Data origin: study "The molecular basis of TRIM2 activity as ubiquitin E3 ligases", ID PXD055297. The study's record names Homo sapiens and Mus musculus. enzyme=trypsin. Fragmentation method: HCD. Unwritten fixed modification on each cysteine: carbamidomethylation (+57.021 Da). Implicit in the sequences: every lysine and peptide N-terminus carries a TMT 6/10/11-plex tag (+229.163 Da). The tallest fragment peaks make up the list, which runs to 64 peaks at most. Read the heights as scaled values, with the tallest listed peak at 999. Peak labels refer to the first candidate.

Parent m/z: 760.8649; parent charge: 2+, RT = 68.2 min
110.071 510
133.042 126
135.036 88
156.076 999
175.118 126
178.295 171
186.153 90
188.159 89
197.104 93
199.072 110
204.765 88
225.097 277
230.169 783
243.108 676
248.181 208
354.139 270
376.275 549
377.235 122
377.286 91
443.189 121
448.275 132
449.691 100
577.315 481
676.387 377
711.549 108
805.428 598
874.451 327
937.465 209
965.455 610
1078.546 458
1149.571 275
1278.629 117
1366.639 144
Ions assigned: 110.07 [immonium H], 133.04 [immonium C(cam)], 156.08 [y1], 225.10 [y2-H2O], 230.17 [whole tag], 243.11 [y2], 354.14 [y3-H2O], 377.24 [b1], 443.19 [y4], 448.28 [b2], 577.32 [b3], 676.39 [b4], 805.43 [b5], 937.47 [a6], 965.46 [b6], 1078.55 [b7], 1149.57 [b8], 1278.63 [b9]
Assignment: FAEVECLAESH
Match probability: 99%
Elemental formula: C63[13C]4H102N15[15N]O22S; Monoisotopic mass: 1519.7180 Da; Cleavages seen: 10 of 10